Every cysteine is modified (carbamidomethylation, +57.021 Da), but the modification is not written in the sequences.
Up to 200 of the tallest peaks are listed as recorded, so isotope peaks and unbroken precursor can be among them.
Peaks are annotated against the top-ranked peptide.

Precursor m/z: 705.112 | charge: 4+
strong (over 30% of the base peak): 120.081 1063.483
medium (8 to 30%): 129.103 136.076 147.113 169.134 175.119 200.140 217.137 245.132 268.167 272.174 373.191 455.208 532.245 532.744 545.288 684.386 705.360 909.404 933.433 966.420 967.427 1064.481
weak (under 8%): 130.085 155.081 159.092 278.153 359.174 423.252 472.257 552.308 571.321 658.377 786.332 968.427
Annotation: 147.113 -> y_1 +K | 278.153 -> y_2 +M | 909.404 -> y_7 | 455.208 -> y_7++ | 966.420 -> y_8 +G | 1063.483 -> y_9 +P | 532.245 -> y_9++ | 245.132 -> b_2 +IM | 373.191 -> b_3 +Q | 472.257 -> b_4 +V | 571.321 -> b_5 +V | 129.103 -> y_1-H2O | 130.085 -> y_1-NH3 | 217.137 -> a_2 | 155.081 -> internal-PG | 268.167 -> internal-LPG | 359.174 -> internal-MQV | 120.081 -> immonium F | 532.744 -> y_9++ isotope | 967.427 -> y_8 isotope | 968.427 -> y_8 2nd isotope | 1064.481 -> y_9 isotope
Best candidate: IMQVVDEKLPGLLGNFPGPFEEEMK
Match probability: 0.90
Modifications: none; Matched intensity: 74%; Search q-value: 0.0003; From protein: Acid ceramidase (ASAH1, Q13510); Location: 93-117; Order taken from the database: I1-M2, D6-F16, P19-E23

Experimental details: The sample material stems from Homo sapiens. Sample details: material: urine; method: Orbitrap Exploris 480, FAIMS 3 compensation voltages, 180 min gradient. Proteolytic enzyme: trypsin. Peptide fragmentation: HCD.